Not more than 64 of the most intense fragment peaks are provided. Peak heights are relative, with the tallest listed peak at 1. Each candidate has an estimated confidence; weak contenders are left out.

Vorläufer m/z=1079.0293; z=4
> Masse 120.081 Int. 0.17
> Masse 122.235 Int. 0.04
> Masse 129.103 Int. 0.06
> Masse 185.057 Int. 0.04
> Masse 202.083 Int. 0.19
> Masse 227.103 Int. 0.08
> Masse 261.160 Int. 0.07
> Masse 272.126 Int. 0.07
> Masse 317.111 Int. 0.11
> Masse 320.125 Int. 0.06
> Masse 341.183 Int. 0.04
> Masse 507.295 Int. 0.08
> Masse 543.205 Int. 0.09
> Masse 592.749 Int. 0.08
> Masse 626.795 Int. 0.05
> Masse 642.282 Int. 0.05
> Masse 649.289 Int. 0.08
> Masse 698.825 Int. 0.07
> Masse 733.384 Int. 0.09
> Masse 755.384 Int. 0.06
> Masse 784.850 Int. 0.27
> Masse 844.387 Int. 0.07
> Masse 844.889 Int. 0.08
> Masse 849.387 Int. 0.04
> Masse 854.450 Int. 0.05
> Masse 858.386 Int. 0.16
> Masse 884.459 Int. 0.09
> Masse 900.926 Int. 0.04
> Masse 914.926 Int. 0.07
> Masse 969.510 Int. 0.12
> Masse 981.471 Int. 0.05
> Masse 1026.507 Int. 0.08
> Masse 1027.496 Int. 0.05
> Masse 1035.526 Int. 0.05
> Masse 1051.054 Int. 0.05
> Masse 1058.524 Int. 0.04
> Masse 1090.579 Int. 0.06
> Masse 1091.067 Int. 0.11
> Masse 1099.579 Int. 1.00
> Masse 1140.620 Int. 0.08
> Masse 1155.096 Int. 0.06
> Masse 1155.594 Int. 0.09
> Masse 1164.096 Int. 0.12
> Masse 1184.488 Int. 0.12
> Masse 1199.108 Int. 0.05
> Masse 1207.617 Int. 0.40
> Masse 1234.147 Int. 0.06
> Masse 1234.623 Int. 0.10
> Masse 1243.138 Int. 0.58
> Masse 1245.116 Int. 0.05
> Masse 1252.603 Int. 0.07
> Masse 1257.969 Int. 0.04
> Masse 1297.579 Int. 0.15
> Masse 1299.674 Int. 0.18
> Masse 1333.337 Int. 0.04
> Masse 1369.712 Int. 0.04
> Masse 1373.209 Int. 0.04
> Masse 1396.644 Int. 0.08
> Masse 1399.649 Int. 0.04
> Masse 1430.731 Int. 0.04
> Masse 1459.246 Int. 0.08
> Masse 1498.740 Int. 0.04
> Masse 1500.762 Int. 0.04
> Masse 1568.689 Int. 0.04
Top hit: NSDPEPDKWDIVGDFIASEPYGLGLVENDSKFRDFVNK - 0.99
Formula: C194H286N48O64 | Theoretical neutral mass: 4312.0600 Da | Intensity explained: 84% | Bond coverage: 21 of 37 | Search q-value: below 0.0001 | Protein: Amino acid ABC transporter, periplasmic amino acid-binding protein (DVU_2342, Q729K8) | Protein positions: 196-233 | Species: Nitratidesulfovibrio vulgaris | Precursor neutral mass: 4312.088 Da | Order not shown by the fragments: N1-S2, P4-E5, P6-D10, G22-L23, G24-V26, N28-D29, S30-D34, F35-V36, N37-K38
What each peak is: 261.160 y2, 507.295 y4, 1140.620 y9, 1369.712 y11, 1498.740 y12, 884.459 y15^2, 969.510 y17^2, 1051.054 y18^2, 1099.579 y19^2, 733.384 y19^3, 1164.096 y20^2, 1207.617 y21^2, 1243.138 y22^2, 1299.674 y23^2, 1373.209 y24^2, 1430.731 y25^2, 1459.246 y26^2, 202.083 b2, 317.111 b3, 543.205 b5, 1184.488 b10, 592.749 b10^2, 1297.579 b11, 649.289 b11^2, 1396.644 b12, 698.825 b12^2, 1568.689 b14, 784.850 b14^2, 858.386 b15^2, 914.926 b16^2, 129.103 y1-H2O, 1090.579 y19-H2O^2, 1091.067 y19-NH3^2, 1155.096 y20-H2O^2, 1155.594 y20-NH3^2, 1199.108 y21-NH3^2, 1234.623 y22-NH3^2, 185.057 b2-NH3, 849.387 b15-H2O^2, 227.103 internal-PE, 272.126 internal-VGD, 320.125 internal-GDF, 341.183 internal-PDK, 120.081 imm F

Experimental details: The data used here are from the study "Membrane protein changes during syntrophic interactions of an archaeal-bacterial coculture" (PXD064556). The study's record names Nitratidesulfovibrio vulgaris str. Hildenborough and Methanococcus maripaludis S2. Conditions of this sample: material: whole cells; medium: CCMA medium, anaerobic, 37 °C; time: stationary phase. The digesting enzyme was trypsin. Instrument = Orbitrap Exploris 480; fragmentation = HCD.